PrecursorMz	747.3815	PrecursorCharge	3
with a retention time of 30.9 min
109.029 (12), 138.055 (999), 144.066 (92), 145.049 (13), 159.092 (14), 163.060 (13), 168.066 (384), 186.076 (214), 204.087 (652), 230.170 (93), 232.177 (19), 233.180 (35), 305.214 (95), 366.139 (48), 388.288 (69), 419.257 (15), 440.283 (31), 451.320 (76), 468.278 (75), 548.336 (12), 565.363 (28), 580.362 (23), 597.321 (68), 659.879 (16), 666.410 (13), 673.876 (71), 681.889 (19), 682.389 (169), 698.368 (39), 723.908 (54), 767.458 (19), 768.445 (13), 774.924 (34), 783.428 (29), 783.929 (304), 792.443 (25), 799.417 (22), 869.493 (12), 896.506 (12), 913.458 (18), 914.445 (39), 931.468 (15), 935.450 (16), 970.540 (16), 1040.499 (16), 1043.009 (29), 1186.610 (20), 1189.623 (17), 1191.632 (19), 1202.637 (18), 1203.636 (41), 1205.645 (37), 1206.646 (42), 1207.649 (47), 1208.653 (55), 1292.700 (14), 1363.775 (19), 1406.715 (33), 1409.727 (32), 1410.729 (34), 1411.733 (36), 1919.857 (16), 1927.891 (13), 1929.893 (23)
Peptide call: [TMTpro]-NNNSSNWGGGRPDEK[TMTpro]
Confidence in the match: strong, 90%
Other contenders: none found
PTMs: a TMTpro tag on the N-terminus and a TMTpro tag on K15
Share of listed intensity explained: 6%
Bonds covered: 5 of 14
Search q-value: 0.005
Order taken from the database: N2-N6, W7-R11, P12-D13
Matched peaks: [(451.32, "y1"), (580.36, "y2"), (792.44, "y4"), (419.26, "b1"), (935.45, "b6"), (159.09, "imm. W"), (305.21, "intact tag")]

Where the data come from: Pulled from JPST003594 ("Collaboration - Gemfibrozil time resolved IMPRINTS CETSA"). The sample is from Homo sapiens. Recorded for this sample: strain: PC3; fraction: 8. Digestion was done with trypsin. For these measurements the instrument was Q Exactive and fragmentation was done by HCD.